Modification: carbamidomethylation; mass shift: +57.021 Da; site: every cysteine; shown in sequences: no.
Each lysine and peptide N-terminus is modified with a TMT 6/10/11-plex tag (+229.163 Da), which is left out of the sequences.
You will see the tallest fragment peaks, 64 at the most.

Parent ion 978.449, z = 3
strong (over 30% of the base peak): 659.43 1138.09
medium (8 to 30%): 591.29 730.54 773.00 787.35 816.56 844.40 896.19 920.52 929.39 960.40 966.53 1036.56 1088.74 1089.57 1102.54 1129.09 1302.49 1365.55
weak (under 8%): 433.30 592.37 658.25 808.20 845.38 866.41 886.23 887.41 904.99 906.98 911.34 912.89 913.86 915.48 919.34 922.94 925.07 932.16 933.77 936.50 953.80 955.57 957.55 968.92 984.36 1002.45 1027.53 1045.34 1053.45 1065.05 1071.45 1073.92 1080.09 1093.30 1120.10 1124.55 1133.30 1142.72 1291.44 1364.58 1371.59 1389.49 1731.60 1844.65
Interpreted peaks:
- 433.30: y2
- 659.43: y4
- 730.54: y5
- 773.00: y15 2+
- 787.35: y6
- 816.56: y16 2+
- 844.40: y7
- 845.38: y7 13C
- 866.41: b16 2+
- 896.19: y17 2+
- 915.48: y8
- 932.16: y18 2+
- 957.55: b18-H2O 2+
- 966.53: b18 2+ or y19-H2O 2+
- 984.36: b8
- 1036.56: b20-H2O 2+
- 1065.05: b21-H2O 2+
- 1071.45: b9
- 1073.92: b21 2+
- 1089.57: y10
- 1102.54: b22 2+
- 1124.55: b10-H2O
- 1129.09: b23-H2O 2+
- 1138.09: b23 2+
- 1302.49: b11
- 1371.59: b12-H2O
- 1389.49: b12
- 1731.60: b16
- 1844.65: b17
Suggested sequence: TGS[+79.9663]PSSSASACSPGGMLSSAGGAPEGK - 75% / TGSPS[+79.9663]SSASACSPGGMLSSAGGAPEGK - 20%
The site of the modification is ambiguous.
Protein: Zinc finger protein 503 (ZNF503, Q96F45)
Position in protein: 226-252
Species: Homo sapiens

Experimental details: Species of origin: Homo sapiens. Recorded for this sample: strain: HEK293T; material: cells; extract: phosphopeptide enrichment (Fe-NTA); fraction: 6. The proteins were cleaved with trypsin. Instrument used: Orbitrap Fusion Lumos. Fragmentation used: CID. Fragment masses are of low resolution, good to about 0.5 m/z.